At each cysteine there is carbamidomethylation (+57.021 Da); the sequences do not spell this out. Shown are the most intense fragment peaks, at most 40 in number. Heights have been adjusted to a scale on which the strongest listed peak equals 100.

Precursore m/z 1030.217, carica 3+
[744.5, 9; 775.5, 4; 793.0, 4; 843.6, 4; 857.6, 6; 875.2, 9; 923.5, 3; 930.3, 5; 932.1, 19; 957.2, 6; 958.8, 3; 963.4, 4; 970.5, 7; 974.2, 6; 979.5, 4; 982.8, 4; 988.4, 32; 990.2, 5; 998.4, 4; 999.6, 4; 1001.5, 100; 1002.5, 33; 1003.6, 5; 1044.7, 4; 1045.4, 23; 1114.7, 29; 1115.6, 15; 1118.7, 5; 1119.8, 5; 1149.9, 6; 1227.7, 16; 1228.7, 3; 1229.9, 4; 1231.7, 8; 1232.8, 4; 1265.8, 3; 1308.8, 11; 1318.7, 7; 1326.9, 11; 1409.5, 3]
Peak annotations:
1001.5 → y_9+
1114.7 → y_10+ +L
1227.7 → y_11+ +L
1326.9 → y_12+ +V
1318.7 → b_12+
1044.7 → b_19++
970.5 → b_8-H2O+
988.4 → b_8+ or b_18++
1002.5 → y_9+ isotope
1115.6 → y_10+ isotope
1228.7 → y_11+ isotope
Peptide matches:
* MKILELPYASGDLSMLVLLPDEVSGLER (confidence 60%)
Observed mass: 3087.629 Da

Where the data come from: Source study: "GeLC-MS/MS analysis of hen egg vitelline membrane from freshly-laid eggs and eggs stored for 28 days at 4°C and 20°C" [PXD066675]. Taxonomy: Gallus gallus. Conditions of this sample: strain: Lohmann Tradition laying hens; material: egg vitelline membrane; time: 0 days (freshly laid); treatment: none (freshly laid). The proteins were cleaved with trypsin. Recorded on LTQ Orbitrap Velos. Expect fragment mass errors of up to 0.5 m/z.